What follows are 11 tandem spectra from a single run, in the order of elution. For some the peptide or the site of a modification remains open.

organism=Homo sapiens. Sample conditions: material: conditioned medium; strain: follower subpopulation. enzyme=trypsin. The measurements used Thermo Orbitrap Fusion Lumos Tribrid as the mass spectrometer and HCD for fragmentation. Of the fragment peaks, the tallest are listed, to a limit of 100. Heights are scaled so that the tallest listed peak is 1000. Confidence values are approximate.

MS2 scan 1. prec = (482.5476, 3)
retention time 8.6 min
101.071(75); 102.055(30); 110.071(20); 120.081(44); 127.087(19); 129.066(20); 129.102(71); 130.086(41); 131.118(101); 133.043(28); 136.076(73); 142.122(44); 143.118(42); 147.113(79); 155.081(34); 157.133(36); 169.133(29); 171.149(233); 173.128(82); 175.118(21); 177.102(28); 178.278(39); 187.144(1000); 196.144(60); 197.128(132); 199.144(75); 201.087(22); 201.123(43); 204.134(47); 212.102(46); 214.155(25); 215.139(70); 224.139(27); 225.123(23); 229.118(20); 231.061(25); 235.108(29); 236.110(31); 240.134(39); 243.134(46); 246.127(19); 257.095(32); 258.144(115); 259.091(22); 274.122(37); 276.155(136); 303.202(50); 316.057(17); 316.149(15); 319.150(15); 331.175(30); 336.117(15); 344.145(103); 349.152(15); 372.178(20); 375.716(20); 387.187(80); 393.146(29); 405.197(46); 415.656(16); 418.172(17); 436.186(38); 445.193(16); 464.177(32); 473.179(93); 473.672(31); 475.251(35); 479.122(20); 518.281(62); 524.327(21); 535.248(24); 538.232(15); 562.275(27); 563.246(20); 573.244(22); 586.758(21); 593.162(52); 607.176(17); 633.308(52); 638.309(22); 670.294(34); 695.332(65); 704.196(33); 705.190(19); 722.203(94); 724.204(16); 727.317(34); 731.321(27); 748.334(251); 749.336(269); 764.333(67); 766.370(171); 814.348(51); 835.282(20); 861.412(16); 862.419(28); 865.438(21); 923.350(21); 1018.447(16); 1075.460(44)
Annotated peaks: {"y(1)": 147.113, "y(2)": 276.155, "y(3)": 436.186, "y(4)": 573.244, "y(5)": 670.294, "y(6)": 727.317, "y(7)": 814.348, "y(9)": 1018.447, "y(10)": 1075.460, "y(10) 2+": 538.232, "y(11) 2+": 586.758, "b(2)": 274.122, "y(1)-H2O": 129.102, "y(1)-NH3": 130.086, "y(2)-H2O": 258.144, "y(3)-H2O": 418.172, "a(2)": 246.127, "immonium E": 102.055, "immonium H": 110.071, "immonium F": 120.081, "immonium C(cam)": 133.043}
Candidate: LC[Carbamidomethyl]PGGFSGPHC[Carbamidomethyl]EK, probable
Intensity explained: 16%
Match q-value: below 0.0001

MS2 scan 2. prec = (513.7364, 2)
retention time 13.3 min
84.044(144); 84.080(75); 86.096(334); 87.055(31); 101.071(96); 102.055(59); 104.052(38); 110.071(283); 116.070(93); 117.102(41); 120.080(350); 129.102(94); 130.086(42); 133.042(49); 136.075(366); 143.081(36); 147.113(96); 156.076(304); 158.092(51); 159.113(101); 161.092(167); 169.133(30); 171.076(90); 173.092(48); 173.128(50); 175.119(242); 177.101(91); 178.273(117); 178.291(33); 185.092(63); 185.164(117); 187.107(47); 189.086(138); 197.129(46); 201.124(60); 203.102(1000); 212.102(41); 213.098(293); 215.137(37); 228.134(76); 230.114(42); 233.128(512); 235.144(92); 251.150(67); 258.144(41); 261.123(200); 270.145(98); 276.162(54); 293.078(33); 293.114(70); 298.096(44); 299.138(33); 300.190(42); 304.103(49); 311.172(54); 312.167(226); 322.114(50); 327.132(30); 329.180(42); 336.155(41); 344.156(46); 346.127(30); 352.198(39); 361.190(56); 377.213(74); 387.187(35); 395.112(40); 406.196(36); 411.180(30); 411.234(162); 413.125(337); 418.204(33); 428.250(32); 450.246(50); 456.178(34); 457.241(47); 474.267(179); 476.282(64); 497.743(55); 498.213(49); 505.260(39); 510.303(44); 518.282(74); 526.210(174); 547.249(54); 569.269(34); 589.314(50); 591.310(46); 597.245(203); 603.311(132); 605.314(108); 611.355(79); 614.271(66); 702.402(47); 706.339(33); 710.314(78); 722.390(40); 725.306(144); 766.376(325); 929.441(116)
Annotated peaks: {"y(2)": 203.102, "b(3)": 413.125, "b(4)": 526.210, "b(5)": 597.245, "b(6)": 725.306, "y(2)-H2O": 185.092, "b(3)-H2O": 395.112, "a(4)": 498.213, "int C[Carbamidomethyl]HL": 411.180, "int HLAQ": 450.246, "immonium Q-NH3": 84.044, "immonium L/I": 86.096, "immonium Q": 101.071, "immonium H": 110.071, "immonium C(cam)": 133.042}
Candidate: DC[Carbamidomethyl]HLAQVPS, probable
Intensity explained: 28%
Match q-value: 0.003

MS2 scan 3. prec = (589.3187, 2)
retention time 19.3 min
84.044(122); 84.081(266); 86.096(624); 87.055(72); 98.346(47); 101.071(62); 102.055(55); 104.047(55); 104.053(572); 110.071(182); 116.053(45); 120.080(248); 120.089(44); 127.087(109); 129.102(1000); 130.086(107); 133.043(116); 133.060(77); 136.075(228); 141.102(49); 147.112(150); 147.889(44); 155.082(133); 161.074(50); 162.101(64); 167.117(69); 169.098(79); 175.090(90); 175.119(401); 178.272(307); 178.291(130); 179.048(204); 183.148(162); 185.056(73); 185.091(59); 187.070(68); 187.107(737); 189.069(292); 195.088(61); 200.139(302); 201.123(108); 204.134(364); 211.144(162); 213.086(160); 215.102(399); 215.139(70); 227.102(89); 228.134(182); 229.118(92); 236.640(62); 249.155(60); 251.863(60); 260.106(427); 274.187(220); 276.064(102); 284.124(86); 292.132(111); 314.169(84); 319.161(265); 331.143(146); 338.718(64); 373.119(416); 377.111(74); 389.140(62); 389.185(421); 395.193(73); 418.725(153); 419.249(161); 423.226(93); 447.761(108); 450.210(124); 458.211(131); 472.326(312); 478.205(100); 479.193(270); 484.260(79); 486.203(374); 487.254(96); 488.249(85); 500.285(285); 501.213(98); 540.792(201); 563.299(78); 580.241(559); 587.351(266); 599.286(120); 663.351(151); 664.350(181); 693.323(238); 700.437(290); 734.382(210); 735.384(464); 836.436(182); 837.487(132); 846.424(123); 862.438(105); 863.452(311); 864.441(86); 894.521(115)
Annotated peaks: {"y(1)": 175.119, "y(4)": 472.326, "y(5)": 587.351, "y(6)": 700.437, "y(7)": 837.487, "y(7) 2+": 419.249, "y(8)": 894.521, "y(8) 2+": 447.761, "y(10) 2+": 540.792, "b(2)": 155.082, "b(3)": 284.124, "b(5)": 478.205, "b(8) 2+": 389.185, "a(2)": 127.087, "a(5)": 450.210, "immonium E-H2O": 84.044, "immonium L/I": 86.096, "immonium E": 102.055, "immonium H": 110.071}
Candidate: PGEGHLDALLR, secure
Intensity explained: 22%
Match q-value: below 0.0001

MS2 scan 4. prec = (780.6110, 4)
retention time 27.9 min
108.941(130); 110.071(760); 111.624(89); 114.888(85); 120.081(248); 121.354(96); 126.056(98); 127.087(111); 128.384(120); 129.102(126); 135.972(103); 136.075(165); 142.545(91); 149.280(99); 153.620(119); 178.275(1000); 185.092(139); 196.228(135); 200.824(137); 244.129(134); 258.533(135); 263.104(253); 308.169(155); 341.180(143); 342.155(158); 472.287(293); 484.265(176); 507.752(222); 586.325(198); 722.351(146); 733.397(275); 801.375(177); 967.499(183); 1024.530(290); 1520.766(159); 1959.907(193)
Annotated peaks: {"y(4)": 472.287, "y(5)": 586.325, "y(6)": 733.397, "y(8)": 967.499, "y(8) 2+": 484.265, "y(9)": 1024.530, "y(13) 2+": 722.351, "b(3)": 308.169, "b(9) 2+": 507.752, "b(15)-H2O 2+": 801.375, "int HGF": 342.155, "immonium H": 110.071, "immonium F": 120.081}
Candidate: GLHGFHVHEFGDNTAGC[Carbamidomethyl]TSAGPHFNPLSR, probable
Intensity explained: 46%
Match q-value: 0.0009

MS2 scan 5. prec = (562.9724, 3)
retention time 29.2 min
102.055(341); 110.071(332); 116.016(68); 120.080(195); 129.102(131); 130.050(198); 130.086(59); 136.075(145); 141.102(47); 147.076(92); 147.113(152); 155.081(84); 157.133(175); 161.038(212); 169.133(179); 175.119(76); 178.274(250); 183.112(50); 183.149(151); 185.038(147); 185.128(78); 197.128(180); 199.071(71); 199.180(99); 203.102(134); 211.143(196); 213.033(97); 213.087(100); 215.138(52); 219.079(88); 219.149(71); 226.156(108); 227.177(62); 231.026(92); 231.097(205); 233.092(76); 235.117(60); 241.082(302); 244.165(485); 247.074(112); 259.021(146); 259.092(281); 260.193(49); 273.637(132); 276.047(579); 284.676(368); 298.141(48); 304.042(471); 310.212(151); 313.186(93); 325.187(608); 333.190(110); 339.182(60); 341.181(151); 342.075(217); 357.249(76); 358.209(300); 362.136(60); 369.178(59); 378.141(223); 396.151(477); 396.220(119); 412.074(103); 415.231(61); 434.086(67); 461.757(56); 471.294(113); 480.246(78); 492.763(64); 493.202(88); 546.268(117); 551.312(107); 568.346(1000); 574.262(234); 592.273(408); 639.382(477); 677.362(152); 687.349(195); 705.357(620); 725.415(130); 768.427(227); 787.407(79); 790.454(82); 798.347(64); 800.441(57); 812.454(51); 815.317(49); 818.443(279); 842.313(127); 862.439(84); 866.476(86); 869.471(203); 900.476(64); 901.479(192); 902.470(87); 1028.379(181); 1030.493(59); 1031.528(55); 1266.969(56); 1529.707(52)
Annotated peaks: {"y(1)": 147.113, "y(2)": 244.165, "y(3)": 358.209, "y(4)": 471.294, "y(5)": 568.346, "y(5) 2+": 284.676, "y(6)": 639.382, "y(7)": 768.427, "y(8)": 869.471, "b(2)": 259.092, "b(3)": 396.151, "b(4)": 493.202, "b(5)": 592.273, "b(6)": 705.357, "b(7)": 818.443, "y(1)-H2O": 129.102, "y(1)-NH3": 130.086, "y(2)-H2O": 226.156, "y(3)-NH3": 341.181, "b(2)-H2O": 241.082, "b(3)-H2O": 378.141, "b(5)-H2O": 574.262, "b(6)-H2O": 687.349, "b(8)-H2O": 901.479, "a(1)": 102.055, "a(2)": 231.097, "a(6)": 677.362, "int PV-CO": 169.133, "int PL-CO": 183.149, "int PV": 197.128, "int LL-CO": 199.180, "int PL": 211.143, "int LT": 215.138, "int LL": 227.177, "int HP": 235.117, "int EAP": 298.141, "int PVL": 310.212, "int PLN": 325.187, "immonium H": 110.071}
Candidate: EEHPVLLTEAPLNPK, secure
Intensity explained: 59%
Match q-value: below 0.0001

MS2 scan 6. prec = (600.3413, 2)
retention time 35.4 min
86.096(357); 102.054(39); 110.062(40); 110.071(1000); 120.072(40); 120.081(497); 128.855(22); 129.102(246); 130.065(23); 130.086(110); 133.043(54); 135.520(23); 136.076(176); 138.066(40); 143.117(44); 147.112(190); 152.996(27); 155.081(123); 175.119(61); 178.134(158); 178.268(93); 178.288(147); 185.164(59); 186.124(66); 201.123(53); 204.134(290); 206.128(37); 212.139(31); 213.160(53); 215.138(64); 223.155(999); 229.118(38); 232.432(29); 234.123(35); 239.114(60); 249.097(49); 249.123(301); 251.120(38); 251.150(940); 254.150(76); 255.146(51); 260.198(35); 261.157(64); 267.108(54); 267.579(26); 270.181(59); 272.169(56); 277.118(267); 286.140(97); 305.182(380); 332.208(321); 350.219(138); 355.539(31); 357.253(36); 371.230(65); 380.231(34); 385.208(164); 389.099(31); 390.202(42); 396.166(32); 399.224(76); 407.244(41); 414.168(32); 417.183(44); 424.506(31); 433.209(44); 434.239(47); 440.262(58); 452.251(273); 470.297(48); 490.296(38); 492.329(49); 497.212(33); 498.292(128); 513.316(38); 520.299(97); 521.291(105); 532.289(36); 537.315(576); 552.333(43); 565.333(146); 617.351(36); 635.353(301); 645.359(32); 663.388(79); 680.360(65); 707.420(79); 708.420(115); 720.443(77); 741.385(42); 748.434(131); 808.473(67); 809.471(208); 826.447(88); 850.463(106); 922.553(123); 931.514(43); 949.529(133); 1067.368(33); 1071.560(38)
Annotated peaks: {"y(1)": 147.112, "y(2)": 204.134, "y(3)": 305.182, "y(4)": 452.251, "y(5)": 565.333, "y(6)": 680.360, "y(8)": 850.463, "y(9)": 949.529, "b(2)": 251.150, "b(3)": 350.219, "b(4)": 407.244, "b(6)": 635.353, "b(7)": 748.434, "y(1)-H2O": 129.102, "y(1)-NH3": 130.086, "y(2)-H2O": 186.124, "y(4)-H2O": 434.239, "b(3)-H2O": 332.208, "a(2)": 223.155, "a(7)": 720.443, "int LV-CO": 185.164, "int ID-CO": 201.123, "int LV": 213.160, "int ID": 229.118, "int FT": 249.123, "int IF": 261.157, "int LVG": 270.181, "int GID": 286.140, "int VGID": 385.208, "int GIDI": 399.224, "immonium L/I": 86.096, "immonium H": 110.071, "immonium F": 120.081}
Candidate: HLVGIDIFTGK, secure
Intensity explained: 63%
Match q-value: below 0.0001

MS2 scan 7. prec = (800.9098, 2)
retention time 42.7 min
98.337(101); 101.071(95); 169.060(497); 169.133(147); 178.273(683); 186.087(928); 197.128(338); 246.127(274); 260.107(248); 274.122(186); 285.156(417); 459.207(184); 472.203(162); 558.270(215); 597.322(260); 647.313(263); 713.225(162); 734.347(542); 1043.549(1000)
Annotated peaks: {"y(5)": 647.313, "y(6)": 734.347, "y(9)": 1043.549, "b(2)": 186.087, "b(3)": 285.156, "b(5)": 558.270, "b(2)-NH3": 169.060, "int PV-CO": 169.133, "int PV": 197.128, "int C[Carbamidomethyl]L-CO": 246.127, "int VC[Carbamidomethyl]": 260.107, "int C[Carbamidomethyl]L": 274.122, "int PVISAE": 597.322, "immonium Q": 101.071}
Candidate: GQVC[Carbamidomethyl]LPVISAENWK, probable
Intensity explained: 81%
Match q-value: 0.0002

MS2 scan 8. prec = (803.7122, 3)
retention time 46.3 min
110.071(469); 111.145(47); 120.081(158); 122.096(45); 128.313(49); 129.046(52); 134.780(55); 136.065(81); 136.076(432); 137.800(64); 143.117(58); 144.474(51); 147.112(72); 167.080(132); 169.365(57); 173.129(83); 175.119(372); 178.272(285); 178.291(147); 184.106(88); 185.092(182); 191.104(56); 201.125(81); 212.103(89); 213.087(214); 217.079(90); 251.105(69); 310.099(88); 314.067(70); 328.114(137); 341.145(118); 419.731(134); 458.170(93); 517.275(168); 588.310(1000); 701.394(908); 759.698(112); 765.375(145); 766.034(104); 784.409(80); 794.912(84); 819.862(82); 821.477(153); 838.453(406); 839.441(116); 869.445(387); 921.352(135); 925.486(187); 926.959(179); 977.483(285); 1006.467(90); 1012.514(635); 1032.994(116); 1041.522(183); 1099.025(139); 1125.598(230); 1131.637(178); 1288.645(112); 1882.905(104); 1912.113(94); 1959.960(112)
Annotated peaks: nothing assigned
Candidate: unknown

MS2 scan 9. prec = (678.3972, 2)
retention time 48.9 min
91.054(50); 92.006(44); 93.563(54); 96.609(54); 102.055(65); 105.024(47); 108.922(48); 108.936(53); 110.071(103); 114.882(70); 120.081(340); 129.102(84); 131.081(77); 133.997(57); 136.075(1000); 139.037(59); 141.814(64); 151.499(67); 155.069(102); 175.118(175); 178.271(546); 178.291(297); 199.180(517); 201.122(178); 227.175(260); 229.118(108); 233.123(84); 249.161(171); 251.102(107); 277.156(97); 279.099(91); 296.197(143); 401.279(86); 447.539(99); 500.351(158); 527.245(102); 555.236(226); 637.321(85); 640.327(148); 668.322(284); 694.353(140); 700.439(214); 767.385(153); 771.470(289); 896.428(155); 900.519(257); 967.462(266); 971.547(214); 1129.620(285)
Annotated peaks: {"y(1)": 175.118, "y(3)": 401.279, "y(4)": 500.351, "y(6)": 700.439, "y(7)": 771.470, "y(8)": 900.519, "y(9)": 971.547, "y(11)": 1129.620, "b(2)": 227.175, "b(3)-H2O": 296.197, "a(2)": 199.180, "immonium E": 102.055}
Candidate: LLSAAEAAEVILR, secure
Intensity explained: 32%
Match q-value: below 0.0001

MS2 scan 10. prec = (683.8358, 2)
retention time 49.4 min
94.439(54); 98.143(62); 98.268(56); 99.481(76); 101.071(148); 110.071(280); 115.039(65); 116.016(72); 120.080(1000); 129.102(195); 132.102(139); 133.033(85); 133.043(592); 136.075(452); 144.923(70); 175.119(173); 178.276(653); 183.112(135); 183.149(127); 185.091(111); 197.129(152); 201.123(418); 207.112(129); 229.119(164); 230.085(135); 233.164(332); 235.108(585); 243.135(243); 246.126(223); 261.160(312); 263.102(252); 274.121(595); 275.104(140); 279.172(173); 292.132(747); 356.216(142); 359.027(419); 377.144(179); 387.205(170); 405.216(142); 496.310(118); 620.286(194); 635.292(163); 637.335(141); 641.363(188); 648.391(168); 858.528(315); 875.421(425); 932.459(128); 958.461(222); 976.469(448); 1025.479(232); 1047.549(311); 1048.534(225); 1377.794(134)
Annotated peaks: {"y(1)": 132.102, "y(2)": 292.132, "y(8)": 1025.479, "b(2)": 229.119, "b(7)": 875.421, "b(8)": 976.469, "y(2)-H2O": 274.121, "b(8)-H2O": 958.461, "a(2)": 201.123, "immonium F": 120.080, "immonium C(cam)": 133.043}
Candidate: DLLFRDDTVC[Carbamidomethyl]L, secure
Intensity explained: 37%
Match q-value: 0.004

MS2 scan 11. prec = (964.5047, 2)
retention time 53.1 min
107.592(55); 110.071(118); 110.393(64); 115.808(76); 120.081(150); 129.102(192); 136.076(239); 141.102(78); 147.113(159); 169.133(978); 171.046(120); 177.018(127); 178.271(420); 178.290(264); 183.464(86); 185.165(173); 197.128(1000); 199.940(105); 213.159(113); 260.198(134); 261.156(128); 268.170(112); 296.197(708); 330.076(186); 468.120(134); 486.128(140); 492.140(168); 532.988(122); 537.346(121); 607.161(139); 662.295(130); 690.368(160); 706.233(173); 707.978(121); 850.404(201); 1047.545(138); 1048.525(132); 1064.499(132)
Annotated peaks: {"y(1)": 147.113, "y(2)": 260.198, "y(6)": 690.368, "y(7)": 850.404, "y(9)": 1064.499, "b(2)": 197.128, "b(3)": 296.197, "y(1)-H2O": 129.102, "a(2)": 169.133, "int VI-CO": 185.165, "int VI": 213.159, "int DC[Carbamidomethyl]SE": 492.140}
Candidate: PVVIGGLLDVDC[Carbamidomethyl]SEDVIK, probable
Intensity explained: 53%
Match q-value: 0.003